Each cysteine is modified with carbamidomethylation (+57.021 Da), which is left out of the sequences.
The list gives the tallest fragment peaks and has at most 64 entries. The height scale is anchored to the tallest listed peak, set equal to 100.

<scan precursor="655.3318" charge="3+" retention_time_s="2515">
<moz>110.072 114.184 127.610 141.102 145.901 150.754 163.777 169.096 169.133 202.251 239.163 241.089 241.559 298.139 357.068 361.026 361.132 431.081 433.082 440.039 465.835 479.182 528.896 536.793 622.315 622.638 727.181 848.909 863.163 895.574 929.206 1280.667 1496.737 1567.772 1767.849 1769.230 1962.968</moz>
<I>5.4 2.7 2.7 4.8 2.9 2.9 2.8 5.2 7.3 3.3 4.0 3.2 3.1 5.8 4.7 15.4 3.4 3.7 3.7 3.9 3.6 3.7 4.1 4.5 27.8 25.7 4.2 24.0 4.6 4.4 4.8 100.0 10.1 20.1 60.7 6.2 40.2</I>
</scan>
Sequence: VPAEATDPVEQRAQEAPR
Conf.: fairly confident, 90%
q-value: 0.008; Protein match: Cholecystokinin (Cck, P09240); Protein positions: 24-41; Order not fixed by the main ion series: V1-P2, T6-D7, P8-R18
Peaks accounted for: y11 = 1280.667; y13 +TD = 1496.737; y14 +A = 1567.772; y15 2+ +E = 848.909; y16 +A = 1767.849; a2 = 169.133; internal-PA-CO = 141.102; internal-PA = 169.096; internal-PAE = 298.139

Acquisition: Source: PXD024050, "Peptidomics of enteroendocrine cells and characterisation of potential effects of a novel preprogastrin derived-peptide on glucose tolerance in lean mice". The biological source of the sample is Mus musculus. There was no protease digestion in this experiment. The peptides were measured on Q Exactive.